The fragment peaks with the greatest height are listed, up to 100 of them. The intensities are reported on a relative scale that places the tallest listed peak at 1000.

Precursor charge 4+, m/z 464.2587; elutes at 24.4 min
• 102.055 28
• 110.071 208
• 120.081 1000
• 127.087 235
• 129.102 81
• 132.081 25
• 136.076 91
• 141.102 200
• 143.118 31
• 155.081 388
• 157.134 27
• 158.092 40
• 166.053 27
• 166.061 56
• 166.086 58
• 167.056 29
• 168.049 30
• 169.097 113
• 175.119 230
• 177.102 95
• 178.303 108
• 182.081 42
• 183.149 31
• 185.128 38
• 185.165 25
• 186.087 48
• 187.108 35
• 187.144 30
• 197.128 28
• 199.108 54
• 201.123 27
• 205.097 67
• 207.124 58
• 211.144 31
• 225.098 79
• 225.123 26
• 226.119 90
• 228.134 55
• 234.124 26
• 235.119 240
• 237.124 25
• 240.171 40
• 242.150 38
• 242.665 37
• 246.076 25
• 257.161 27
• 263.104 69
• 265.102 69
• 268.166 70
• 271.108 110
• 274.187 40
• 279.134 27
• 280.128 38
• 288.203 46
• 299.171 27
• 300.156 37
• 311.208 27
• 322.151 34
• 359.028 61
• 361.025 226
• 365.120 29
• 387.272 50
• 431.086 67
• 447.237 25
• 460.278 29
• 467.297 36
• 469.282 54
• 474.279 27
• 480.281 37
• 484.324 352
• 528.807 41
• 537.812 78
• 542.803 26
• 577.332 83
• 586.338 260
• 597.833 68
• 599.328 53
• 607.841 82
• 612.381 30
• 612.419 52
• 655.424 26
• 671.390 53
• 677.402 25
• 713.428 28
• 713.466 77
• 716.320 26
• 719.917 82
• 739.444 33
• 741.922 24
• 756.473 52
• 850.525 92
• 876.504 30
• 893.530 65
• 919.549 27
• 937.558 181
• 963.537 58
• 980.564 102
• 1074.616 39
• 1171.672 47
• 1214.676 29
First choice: no confident match
Precursor neutral mass: 1853.006 Da

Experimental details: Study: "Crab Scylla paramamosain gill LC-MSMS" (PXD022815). Taxonomy: Scylla paramamosain. Protease for the digest: trypsin. The measurements used Orbitrap Fusion Lumos as the mass spectrometer and HCD for fragmentation.